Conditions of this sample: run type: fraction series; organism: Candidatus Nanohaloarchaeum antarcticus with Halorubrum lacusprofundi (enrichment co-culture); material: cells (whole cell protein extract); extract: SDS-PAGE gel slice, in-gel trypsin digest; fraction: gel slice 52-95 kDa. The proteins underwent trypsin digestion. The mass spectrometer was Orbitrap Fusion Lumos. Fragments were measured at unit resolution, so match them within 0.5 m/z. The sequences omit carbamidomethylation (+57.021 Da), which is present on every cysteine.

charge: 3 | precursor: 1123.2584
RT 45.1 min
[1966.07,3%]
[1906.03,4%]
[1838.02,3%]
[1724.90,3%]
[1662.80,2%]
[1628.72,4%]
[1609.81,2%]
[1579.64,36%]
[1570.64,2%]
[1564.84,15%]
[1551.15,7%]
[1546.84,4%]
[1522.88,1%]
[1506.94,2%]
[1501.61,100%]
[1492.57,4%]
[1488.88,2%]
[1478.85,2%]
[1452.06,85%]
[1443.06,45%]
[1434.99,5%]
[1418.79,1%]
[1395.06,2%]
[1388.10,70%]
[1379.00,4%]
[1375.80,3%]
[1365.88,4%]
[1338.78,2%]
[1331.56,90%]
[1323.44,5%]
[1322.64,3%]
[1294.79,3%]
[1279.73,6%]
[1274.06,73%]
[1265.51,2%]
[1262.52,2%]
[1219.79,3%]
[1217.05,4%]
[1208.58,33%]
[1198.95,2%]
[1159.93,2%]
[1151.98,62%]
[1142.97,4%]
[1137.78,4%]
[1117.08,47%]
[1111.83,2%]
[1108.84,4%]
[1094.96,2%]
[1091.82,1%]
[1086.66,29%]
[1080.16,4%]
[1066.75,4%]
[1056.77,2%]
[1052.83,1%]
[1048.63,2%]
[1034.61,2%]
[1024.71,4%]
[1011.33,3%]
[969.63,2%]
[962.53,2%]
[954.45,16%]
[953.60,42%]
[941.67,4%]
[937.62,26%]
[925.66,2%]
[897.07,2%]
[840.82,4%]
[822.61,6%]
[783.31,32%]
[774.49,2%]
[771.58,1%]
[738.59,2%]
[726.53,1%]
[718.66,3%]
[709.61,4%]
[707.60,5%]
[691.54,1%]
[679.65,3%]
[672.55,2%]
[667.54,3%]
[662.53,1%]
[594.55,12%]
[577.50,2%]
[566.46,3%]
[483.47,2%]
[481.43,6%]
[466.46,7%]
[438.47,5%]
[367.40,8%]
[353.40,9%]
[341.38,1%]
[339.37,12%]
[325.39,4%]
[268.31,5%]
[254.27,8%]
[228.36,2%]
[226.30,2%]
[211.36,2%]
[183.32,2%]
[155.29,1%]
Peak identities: 937.62 [y8], 1279.73 [y12], 718.66 [y13++], 1564.84 [y14], 783.31 [y14++], 840.82 [y15++], 897.07 [y16++], 1906.03 [y17], 1011.33 [y18++], 1151.98 [y21++], 1208.58 [y22++], 1274.06 [y23++], 1331.56 [y24++], 1388.10 [y25++], 1452.06 [y26++], 1501.61 [y27++], 1551.15 [y28++], 1579.64 [y29++], 268.31 [b3], 367.40 [b4], 466.46 [b5], 594.55 [b6], 707.60 [b7], 822.61 [b8], 1066.75 [b10], 1137.78 [b11], 1546.84 [y14-H2O], 1379.00 [y25-H2O++], 1443.06 [y26-H2O++], 1492.57 [y27-H2O++], 577.50 [b6-NH3], 339.37 [a4], 438.47 [a5], 566.46 [a6], 953.60 [b9 or y17++], 1117.08 [parent-H2O+++]
Candidate: LPGVVQLDMLAPLDLLDERGLGDATREQYGL, probability 0.99
PTMs: none; Formula: C148H243N39O48S; Calculated mass: 3366.7493 Da; Mass error: +1.2 ppm; Intensity explained: 80%; Bond coverage: 18 of 30; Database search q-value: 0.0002; Measured neutral mass: 3366.753 Da; Order not fixed by the main ion series: L1-P2, P12-L13, G20-D23, A24-L31